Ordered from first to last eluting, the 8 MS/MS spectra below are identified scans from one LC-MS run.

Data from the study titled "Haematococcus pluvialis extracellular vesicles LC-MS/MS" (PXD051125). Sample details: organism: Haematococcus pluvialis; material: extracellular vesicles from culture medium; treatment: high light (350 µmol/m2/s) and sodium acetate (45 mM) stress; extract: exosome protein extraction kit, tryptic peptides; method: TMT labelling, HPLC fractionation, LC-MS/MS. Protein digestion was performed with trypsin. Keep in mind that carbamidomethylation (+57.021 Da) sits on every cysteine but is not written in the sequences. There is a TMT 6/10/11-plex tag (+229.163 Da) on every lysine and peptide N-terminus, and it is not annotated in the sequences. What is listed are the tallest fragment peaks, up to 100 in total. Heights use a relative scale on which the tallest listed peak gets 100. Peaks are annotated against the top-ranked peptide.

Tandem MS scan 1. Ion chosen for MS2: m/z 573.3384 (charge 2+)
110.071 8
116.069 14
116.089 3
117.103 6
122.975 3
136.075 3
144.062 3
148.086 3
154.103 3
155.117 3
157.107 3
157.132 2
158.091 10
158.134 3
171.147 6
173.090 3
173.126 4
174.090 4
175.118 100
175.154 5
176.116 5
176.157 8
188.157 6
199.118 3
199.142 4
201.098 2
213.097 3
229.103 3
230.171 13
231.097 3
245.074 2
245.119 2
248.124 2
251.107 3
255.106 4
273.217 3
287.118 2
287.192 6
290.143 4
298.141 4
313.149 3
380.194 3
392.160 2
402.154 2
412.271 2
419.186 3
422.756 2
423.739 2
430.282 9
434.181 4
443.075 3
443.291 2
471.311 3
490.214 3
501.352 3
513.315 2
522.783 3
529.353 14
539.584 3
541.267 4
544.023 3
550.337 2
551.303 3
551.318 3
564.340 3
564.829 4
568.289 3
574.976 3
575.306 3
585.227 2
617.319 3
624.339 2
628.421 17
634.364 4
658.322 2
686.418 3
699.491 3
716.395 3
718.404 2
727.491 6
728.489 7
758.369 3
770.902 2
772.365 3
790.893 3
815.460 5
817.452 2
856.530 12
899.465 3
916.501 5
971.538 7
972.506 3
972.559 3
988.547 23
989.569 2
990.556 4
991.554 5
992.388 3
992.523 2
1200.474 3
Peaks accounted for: y1-H2O = 157.11; y1-NH3 = 158.09; y1 = 175.12; tag ion = 230.17; y2 = 290.14; y3-NH3 = 402.15; b2-H2O = 412.27; y3 = 419.19; b2 = 430.28; a3 = 501.35; b3 = 529.35; prec-H2O^2+ = 564.34; prec-NH3^2+ = 564.83; y5 = 617.32; b4 = 628.42; a5 = 699.49; y6 = 716.40; b5 = 727.49; y7 = 815.46; b6 = 856.53
Match: TVVVVEDR
How sure: 99%
Modified residues: only the fixed ones | Matched intensity: 42% | Bonds covered: 7 of 7 | Neutral mass: 1144.662 Da

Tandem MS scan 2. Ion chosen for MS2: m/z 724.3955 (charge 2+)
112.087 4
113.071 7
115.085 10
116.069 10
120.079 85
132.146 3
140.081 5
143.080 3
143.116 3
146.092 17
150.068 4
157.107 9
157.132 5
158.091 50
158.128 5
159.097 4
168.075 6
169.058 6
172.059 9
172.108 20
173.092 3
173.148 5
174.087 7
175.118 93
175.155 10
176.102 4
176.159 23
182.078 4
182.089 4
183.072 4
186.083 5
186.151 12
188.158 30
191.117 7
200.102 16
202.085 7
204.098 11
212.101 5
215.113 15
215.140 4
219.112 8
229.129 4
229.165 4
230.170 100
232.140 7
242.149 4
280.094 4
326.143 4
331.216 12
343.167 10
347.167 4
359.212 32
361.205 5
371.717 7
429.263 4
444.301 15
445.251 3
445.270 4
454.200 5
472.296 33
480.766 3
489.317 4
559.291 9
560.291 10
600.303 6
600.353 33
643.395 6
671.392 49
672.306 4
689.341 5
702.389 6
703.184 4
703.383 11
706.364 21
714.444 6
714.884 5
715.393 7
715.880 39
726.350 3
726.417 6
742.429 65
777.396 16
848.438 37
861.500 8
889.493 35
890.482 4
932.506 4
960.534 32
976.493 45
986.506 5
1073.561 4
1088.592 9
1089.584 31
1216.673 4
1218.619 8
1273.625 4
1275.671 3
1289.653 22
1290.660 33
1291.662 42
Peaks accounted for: imm. R-NH3 = 112.09; internal-AA-CO = 115.09; imm. F = 120.08; internal-AA = 143.08; y1-H2O = 157.11; y1-NH3 = 158.09; internal-QA-CO = 172.11; y1 = 175.12; internal-AF-CO = 191.12; internal-QA = 200.10; y2-NH3 = 215.11; internal-AF = 219.11; tag ion = 230.17; y2 = 232.14; internal-IQ = 242.15; a1 = 331.22; y3-NH3 = 343.17; b1 = 359.21; a2 = 444.30; b2 = 472.30; y5 = 559.29; b3 = 600.35; a4 = 643.40; b4 = 671.39; y6-NH3 = 689.34; y6 = 706.36; prec-H2O^2+ = 715.39; prec-NH3^2+ = 715.88; b5 = 742.43; y7 = 777.40; y8 = 848.44; a6 = 861.50; b6 = 889.49; b7 = 960.53; y9 = 976.49; b8 = 1088.59; y10 = 1089.58
Match: EIQAAFAQQGR
How sure: 99%
Modified residues: only the fixed ones | Matched intensity: 68% | Bonds covered: 10 of 10 | Neutral mass: 1446.776 Da

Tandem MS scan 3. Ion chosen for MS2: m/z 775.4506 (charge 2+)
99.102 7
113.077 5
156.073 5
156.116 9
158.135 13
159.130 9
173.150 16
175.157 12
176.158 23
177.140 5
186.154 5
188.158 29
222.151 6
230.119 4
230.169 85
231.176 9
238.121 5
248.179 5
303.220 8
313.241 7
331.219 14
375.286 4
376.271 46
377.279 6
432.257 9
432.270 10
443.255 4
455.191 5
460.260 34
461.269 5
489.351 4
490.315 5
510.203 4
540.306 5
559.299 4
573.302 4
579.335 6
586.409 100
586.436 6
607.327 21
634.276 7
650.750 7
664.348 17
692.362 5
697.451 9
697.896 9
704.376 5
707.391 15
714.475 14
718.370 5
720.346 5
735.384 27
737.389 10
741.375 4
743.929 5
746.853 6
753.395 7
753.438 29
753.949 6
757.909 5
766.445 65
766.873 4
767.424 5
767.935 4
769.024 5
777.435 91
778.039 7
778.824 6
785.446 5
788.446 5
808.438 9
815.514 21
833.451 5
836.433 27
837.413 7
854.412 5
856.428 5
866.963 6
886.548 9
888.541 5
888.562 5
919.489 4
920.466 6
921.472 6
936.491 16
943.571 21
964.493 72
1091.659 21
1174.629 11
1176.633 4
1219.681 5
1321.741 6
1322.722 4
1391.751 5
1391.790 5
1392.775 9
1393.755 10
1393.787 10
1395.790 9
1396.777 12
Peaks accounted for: tag ion = 230.17; a1 = 303.22; b1 = 331.22; y1 = 376.27; a2 = 432.27; b2 = 460.26; y2 = 489.35; a3 = 579.34; y3 = 586.41; b3 = 607.33; b4 = 664.35; y4-NH3 = 697.45; a5 = 707.39; y4 = 714.48; b5 = 735.38; prec-H2O^2+ = 766.45; a6 = 808.44; y5 = 815.51; b6 = 836.43; y6 = 886.55; a7 = 936.49; y7 = 943.57; b7 = 964.49; b9 = 1174.63; y9 = 1219.68
Match: TEFGATQPLK
How sure: 99%
Modified residues: only the fixed ones | Matched intensity: 51% | Bonds covered: 9 of 9 | Neutral mass: 1548.887 Da

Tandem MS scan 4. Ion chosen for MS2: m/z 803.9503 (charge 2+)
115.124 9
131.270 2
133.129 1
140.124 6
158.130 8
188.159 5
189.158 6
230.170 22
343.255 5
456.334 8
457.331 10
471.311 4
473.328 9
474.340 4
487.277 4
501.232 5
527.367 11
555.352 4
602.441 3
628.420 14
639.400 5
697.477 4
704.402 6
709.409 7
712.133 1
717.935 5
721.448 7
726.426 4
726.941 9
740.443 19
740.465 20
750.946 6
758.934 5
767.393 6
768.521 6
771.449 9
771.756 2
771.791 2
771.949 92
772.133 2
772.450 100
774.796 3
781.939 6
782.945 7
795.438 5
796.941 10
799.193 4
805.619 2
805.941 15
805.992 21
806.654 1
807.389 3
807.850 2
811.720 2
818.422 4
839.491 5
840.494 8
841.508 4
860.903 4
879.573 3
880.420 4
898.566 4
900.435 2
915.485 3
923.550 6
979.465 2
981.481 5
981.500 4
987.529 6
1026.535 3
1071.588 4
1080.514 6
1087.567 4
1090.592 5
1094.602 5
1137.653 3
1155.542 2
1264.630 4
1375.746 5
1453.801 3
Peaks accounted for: b1 = 343.26; b2 = 456.33; y2 = 473.33; b3 = 527.37; b4 = 628.42; y4 = 767.39; prec-CH4SO^2+ = 771.95; prec-CH4SO^2+ M+1 = 772.45; prec-NH3^2+ = 795.44; y5-CH4SO = 818.42; b6 = 840.49; y6 = 979.47; b7 = 987.53; y7 = 1080.51; y9 = 1264.63
Match: LIATPDM[Oxidation]M[Oxidation]PK
How sure: 90%
Modified residues: oxidation on M7 and oxidation on M8 | Matched intensity: 43% | Bonds covered: 7 of 9 | Neutral mass: 1605.886 Da

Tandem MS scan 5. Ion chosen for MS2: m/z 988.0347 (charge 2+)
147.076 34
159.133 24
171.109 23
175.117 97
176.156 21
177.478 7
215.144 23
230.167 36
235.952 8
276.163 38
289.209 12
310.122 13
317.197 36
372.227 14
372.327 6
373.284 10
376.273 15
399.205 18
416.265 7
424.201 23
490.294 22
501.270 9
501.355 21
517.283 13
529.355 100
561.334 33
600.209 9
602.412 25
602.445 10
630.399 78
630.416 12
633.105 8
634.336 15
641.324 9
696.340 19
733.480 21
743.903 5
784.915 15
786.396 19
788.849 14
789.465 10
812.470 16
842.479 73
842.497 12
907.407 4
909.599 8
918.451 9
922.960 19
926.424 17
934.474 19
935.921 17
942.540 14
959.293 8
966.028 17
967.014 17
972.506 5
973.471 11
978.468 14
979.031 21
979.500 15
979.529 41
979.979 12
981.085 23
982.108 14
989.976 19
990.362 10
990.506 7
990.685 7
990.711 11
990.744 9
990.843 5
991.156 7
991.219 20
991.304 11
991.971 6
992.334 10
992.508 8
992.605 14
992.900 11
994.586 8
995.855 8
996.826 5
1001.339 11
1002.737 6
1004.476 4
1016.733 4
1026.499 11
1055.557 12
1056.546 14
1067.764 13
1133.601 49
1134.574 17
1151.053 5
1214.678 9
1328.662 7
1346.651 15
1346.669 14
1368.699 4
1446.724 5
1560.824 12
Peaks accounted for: y1 = 175.12; tag ion = 230.17; y2 = 276.16; a1 = 289.21; b1 = 317.20; y3-NH3 = 372.23; b2 = 416.27; y4 = 490.29; a3 = 501.36; b3 = 529.36; y5 = 561.33; b4 = 630.40; b6 = 842.48; prec-H2O^2+ = 979.03; prec-NH3^2+ = 979.53; y12 = 1133.60; y14-NH3 = 1328.66; y15 = 1446.72
Match: SVLTPDVGGTGSNATLTR
How sure: 99%
Modified residues: only the fixed ones | Matched intensity: 40% | Bonds covered: 9 of 17 | Neutral mass: 1974.055 Da

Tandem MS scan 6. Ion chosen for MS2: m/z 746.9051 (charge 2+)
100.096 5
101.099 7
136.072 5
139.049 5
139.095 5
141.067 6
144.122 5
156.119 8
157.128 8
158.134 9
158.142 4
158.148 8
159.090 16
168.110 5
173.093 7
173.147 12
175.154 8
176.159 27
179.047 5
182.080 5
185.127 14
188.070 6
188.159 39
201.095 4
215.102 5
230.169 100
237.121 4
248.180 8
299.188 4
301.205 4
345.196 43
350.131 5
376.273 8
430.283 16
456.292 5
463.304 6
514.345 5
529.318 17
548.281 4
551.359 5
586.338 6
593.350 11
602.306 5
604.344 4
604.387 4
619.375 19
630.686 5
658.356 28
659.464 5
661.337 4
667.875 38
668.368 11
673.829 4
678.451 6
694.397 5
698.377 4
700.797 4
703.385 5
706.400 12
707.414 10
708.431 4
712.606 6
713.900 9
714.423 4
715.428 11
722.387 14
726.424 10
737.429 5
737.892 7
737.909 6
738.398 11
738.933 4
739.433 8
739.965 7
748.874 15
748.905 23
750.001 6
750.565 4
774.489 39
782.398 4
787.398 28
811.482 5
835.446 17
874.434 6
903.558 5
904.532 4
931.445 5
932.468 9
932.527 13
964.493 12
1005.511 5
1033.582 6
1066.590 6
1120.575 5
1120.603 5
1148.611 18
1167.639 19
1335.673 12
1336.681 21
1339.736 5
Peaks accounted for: imm. W = 159.09; tag ion = 230.17; b1 = 345.20; y1 = 376.27; a2 = 430.28; b3 = 529.32; y3 = 619.38; b4 = 658.36; y4 = 706.40; prec-H2O^2+ = 737.91; prec-NH3^2+ = 738.40; b5 = 787.40; y5 = 835.45; b6 = 874.43; b7 = 931.45; y6 = 964.49; y8 = 1148.61
Match: DLAEESGWK
How sure: 99%
Modified residues: only the fixed ones | Matched intensity: 34% | Bonds covered: 7 of 8 | Neutral mass: 1491.796 Da

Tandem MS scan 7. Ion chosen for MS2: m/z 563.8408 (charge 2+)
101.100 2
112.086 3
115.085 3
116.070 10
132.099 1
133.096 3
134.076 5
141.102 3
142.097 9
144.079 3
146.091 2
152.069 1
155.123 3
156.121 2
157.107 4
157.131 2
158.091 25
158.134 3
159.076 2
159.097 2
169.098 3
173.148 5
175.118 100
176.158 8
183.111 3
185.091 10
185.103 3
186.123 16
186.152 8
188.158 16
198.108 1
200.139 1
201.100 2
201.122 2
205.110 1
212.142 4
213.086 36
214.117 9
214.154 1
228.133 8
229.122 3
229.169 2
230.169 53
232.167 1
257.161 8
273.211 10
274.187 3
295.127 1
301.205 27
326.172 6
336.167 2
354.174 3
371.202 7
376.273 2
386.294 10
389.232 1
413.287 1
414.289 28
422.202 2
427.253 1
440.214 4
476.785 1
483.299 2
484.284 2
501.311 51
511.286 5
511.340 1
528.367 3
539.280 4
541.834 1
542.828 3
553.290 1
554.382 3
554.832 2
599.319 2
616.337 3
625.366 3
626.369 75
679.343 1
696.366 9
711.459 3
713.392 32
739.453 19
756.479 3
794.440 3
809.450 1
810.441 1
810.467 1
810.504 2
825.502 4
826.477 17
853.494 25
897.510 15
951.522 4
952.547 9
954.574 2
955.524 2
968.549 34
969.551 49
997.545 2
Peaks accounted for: imm. R-NH3 = 112.09; y1-H2O = 157.11; y1-NH3 = 158.09; y1 = 175.12; internal-PD-CO = 185.09; internal-NV-CO = 186.12; internal-IN-CO = 200.14; internal-PD = 213.09; internal-NV = 214.12; internal-IN = 228.13; tag ion = 230.17; y2-NH3 = 257.16; a1 = 273.21; y2 = 274.19; b1 = 301.21; internal-LPD = 326.17; y3-NH3 = 371.20; a2 = 386.29; b2 = 414.29; internal-PDIN = 440.21; y4-H2O = 483.30; y4-NH3 = 484.28; y4 = 501.31; b3 = 511.34; internal-PDINV = 539.28; prec-H2O^2+ = 554.83; y5-NH3 = 599.32; y5 = 616.34; b4 = 626.37; y6-NH3 = 696.37; a5 = 711.46; y6 = 713.39; b5 = 739.45; y7-NH3 = 809.45; a6 = 825.50; y7 = 826.48; b6 = 853.49
Match: ALPDINVR
How sure: 99%
Modified residues: only the fixed ones | Matched intensity: 69% | Bonds covered: 7 of 7 | Neutral mass: 1125.667 Da

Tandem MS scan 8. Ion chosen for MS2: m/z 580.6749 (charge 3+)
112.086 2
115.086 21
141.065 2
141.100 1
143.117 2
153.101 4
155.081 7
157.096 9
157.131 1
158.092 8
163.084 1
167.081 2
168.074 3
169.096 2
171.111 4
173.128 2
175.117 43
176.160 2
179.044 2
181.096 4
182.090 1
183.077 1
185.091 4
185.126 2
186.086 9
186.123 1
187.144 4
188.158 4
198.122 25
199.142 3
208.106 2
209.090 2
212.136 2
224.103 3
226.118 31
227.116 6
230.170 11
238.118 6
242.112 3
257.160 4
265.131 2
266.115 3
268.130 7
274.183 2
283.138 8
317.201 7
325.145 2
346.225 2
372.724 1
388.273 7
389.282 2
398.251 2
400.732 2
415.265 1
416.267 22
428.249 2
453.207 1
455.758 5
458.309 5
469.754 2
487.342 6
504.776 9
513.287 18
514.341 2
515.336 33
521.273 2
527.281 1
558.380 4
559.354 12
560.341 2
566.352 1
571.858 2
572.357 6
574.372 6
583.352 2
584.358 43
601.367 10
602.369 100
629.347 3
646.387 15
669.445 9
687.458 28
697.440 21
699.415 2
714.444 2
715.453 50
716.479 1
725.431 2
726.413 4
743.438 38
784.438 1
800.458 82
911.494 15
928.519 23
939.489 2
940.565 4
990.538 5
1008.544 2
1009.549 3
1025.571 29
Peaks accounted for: imm. R-NH3 = 112.09; internal-AV-CO = 143.12; internal-GP = 155.08; internal-PS-CO = 157.10; y1-NH3 = 158.09; internal-PS-H2O = 167.08; internal-AV = 171.11; y1 = 175.12; internal-PS = 185.09; internal-IA = 185.13; internal-QG = 186.09; internal-PQ-CO = 198.12; internal-VV = 199.14; internal-GPS-H2O = 224.10; internal-PQ = 226.12; tag ion = 230.17; internal-GPS = 242.11; y2-NH3 = 257.16; y2 = 274.18; internal-PQG = 283.14; b1 = 317.20; a2 = 388.27; y8^2+ = 400.73; b2 = 416.27; y9-H2O^2+ = 455.76; y4 = 458.31; a3 = 487.34; y10-NH3^2+ = 504.78; y10^2+ = 513.29; b3 = 515.34; y5 = 559.35; a4 = 574.37; b4-H2O = 584.36; b4 = 602.37; y6 = 646.39; a5 = 687.46; b5-H2O = 697.44; b5 = 715.45; y7-H2O = 725.43; y7-NH3 = 726.41; y7 = 743.44; y8 = 800.46; y9-NH3 = 911.49; y9 = 928.52; b7 = 940.57; y10-NH3 = 1008.54; y10 = 1025.57
Match: SVVSIPQGPSTIAVR
How sure: 99%
Modified residues: only the fixed ones | Matched intensity: 83% | Bonds covered: 13 of 14 | Neutral mass: 1739.003 Da